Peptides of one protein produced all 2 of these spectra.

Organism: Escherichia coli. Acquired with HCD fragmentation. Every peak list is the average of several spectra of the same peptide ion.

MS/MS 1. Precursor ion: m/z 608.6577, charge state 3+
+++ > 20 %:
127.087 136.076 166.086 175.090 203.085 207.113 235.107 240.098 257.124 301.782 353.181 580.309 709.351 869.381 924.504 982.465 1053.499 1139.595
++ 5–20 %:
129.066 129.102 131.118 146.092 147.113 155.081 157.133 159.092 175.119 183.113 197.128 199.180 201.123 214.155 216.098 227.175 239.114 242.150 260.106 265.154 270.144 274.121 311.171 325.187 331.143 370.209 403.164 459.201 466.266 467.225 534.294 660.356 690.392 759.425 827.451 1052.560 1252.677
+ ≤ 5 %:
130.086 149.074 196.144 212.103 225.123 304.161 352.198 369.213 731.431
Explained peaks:
y1	166.086
a2	175.090
b2	203.085
y2	265.154
internal-PTA	270.144
b3	331.143
internal-PTAV	369.213
internal-QQI	370.209
b4	459.201
y5	534.294
internal-PHRPTA	660.356
y6	690.392
y7	827.451
y8	924.504
y9	1052.560
y10	1139.595
y11	1252.677
Proposed peptide: AMQQILSQPHRPTAVF
Est. probability: 99%
Competing matches: none in contention

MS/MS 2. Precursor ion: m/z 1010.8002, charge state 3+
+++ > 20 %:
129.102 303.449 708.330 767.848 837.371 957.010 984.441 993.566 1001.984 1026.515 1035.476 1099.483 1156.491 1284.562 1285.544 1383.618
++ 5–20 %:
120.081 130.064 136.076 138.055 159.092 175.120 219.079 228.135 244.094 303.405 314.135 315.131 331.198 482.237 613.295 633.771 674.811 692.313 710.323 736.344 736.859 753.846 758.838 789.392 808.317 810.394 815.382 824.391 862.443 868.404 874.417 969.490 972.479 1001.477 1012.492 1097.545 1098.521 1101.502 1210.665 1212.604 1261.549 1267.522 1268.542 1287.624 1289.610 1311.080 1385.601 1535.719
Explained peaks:
F immonium	120.081
Y immonium	136.076
W immonium	159.092
y1	175.120
b2	219.079
internal-VQ	228.135
internal-PES	314.135
y4	482.237
internal-PESWI	613.295
y11-18^2+	633.771
b12^2+	674.811
y12^2+	692.313
y6	708.330
b13-18^2+	758.838
b13^2+	767.848
b7	808.317
b14-18^2+	815.382
b14^2+	824.391
y7	837.371
y8	984.441
b9	1035.476
y10	1156.491
y11-17	1267.522
y11-17 M+1	1268.542
y11	1284.562
y11 M+1	1285.544
y12	1383.618
Proposed peptide: AM[Oxidation]EEAM[Oxidation]IKVPESWIVQGDFEPESGYR
Est. probability: 99%
Competing matches: none in contention

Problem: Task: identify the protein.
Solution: HTH-type transcriptional repressor PurR (purR, P0ACP7).

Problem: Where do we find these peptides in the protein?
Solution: AMEEAMIKVPESWIVQGDFEPESGYR (203-228), AMQQILSQPHRPTAVF (229-244).

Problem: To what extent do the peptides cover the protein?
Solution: They cover 12% of the protein, 42 of its 341 residues.